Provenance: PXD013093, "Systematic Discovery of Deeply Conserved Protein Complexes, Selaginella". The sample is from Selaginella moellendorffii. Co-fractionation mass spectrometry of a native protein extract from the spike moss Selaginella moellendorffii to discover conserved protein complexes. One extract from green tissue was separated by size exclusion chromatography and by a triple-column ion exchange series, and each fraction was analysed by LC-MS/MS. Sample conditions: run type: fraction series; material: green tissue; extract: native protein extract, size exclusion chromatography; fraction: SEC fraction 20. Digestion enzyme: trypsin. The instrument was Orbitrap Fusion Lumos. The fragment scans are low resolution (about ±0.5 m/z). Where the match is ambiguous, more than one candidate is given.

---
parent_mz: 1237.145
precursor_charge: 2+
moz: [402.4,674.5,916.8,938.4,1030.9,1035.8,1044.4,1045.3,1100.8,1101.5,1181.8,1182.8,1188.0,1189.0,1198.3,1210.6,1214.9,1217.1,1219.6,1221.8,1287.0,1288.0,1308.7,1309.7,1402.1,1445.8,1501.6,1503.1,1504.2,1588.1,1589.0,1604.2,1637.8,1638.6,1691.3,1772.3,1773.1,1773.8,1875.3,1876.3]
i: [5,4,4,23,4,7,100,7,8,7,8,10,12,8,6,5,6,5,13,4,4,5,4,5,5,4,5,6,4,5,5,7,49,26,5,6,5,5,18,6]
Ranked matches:
* N(+0.98)GTLPDPSSTTNQEFQIVLGILK	likely
Matched peaks: 938.4: y17^2, 1030.9: y9, 1044.4: y19^2, 1100.8: y20^2, 1288.0: y11, 1402.1: y12, 1503.1: y13, 1504.2: y13 iso1, 1604.2: y14, 1875.3: y17, 1876.3: y17 iso1